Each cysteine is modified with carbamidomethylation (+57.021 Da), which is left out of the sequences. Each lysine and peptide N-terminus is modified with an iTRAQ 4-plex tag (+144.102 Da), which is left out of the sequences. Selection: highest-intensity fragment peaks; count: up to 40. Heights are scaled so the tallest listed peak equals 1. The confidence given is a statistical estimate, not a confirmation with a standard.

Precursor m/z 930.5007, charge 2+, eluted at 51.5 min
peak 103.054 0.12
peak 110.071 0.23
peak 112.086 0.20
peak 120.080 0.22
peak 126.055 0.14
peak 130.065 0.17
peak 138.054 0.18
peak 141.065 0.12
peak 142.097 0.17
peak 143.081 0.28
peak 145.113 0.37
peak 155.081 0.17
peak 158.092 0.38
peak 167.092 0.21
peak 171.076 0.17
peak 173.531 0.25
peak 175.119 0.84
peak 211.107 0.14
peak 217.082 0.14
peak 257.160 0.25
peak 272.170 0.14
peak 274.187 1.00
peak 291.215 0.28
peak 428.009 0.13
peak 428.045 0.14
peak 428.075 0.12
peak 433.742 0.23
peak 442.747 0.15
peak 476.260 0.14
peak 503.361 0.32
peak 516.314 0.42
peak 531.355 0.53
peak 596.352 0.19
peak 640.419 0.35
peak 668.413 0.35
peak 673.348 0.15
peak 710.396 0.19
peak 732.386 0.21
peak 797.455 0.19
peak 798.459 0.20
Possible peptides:
- NKHESMISELEVR (confident, 99%)
Formula: C73[13C]6H134N22[15N]2O25S; Calculated monoisotopic mass: 1858.9815 Da; Share of listed intensity explained: 53%; Backbone bonds with an ion: 7 of 12; Protein match: Myosin-11 (MYH11, P35749); Location: 1030-1042
Ion assignments: 110.07 is Imm-H; 112.09 is Imm-R-NH3; 158.09 is y1-NH3; 175.12 is y1; 217.08 is internal-ES; 257.16 is y2-NH3; 274.19 is y2; 503.36 is a2; 516.31 is y4; 531.36 is b2; 640.42 is a3; 668.41 is b3; 732.39 is y6; 797.46 is b4

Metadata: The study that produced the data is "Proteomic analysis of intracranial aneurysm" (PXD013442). Sample organism: Homo sapiens. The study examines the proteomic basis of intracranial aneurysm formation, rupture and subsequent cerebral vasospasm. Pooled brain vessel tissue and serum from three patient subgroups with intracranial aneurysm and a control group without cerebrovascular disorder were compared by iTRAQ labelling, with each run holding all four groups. Experimental condition: material: brain vessel tissue; groups in itraq mix: control and three intracranial aneurysm subgroups (pooled). Cleavage enzyme: trypsin. MS instrument: LTQ Orbitrap | fragmentation: HCD.